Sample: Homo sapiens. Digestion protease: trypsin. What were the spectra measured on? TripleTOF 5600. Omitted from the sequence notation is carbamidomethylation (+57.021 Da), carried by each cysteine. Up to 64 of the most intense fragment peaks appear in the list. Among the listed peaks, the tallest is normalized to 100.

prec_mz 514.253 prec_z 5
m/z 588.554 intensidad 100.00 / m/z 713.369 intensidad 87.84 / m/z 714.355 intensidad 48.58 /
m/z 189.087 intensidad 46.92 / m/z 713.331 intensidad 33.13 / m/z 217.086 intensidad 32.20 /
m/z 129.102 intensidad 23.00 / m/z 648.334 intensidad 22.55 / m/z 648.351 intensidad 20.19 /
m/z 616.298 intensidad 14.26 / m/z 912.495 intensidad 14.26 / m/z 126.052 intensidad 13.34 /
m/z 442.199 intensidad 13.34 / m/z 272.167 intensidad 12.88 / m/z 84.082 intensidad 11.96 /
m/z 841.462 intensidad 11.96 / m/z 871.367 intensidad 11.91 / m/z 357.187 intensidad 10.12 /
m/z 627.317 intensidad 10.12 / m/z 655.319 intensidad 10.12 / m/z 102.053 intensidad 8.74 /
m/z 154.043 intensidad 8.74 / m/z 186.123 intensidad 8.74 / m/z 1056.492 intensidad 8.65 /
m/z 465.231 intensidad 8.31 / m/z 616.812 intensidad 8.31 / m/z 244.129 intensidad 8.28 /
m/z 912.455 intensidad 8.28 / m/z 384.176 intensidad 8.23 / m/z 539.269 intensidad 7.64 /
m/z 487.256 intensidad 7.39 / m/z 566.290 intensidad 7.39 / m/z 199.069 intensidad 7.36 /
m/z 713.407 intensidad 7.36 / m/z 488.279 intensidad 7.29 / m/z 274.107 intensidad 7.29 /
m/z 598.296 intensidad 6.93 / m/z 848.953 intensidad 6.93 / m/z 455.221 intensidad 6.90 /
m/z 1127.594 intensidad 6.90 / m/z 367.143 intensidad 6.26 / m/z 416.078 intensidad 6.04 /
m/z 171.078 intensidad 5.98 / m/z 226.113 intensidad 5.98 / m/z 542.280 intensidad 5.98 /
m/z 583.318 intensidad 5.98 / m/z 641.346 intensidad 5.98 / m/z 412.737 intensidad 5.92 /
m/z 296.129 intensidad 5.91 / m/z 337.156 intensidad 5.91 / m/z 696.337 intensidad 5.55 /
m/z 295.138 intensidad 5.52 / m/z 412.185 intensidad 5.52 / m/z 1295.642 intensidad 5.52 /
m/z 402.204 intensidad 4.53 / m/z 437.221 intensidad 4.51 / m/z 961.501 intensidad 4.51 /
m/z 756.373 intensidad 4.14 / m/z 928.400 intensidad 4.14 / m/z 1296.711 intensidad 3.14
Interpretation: SEGEDKPQSEGKPASQAKPESQPR (prob. 0.99)
PTMs: none; Molecular formula: C105H171N33O42; Explained intensity: 46%; Backbone bonds with an ion: 12 of 23; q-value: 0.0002; From protein: Transcription elongation factor A protein-like 5 (TCEAL5, Q5H9L2)
Assigned peaks:
- imm(K-17), 84.082
- a2, 189.087
- b2-18, 199.069
- b2, 217.086
- y2, 272.167
- b3, 274.107
- y6^2+, 357.187
- SEGK internal, 402.204
- PQSE internal, 442.199
- y4, 487.256
- y16^3+, 566.290
- y5-18, 598.296
- y5, 616.298
- PQSEGK internal, 627.317
- y18^3+, 641.346
- y12^2+, 648.334
- y6-17, 696.337
- y6, 713.369
- y7, 841.462
- y16^2+, 848.953
- b8, 871.367
- y8, 912.495
- y18^2+, 961.501
- y10, 1127.594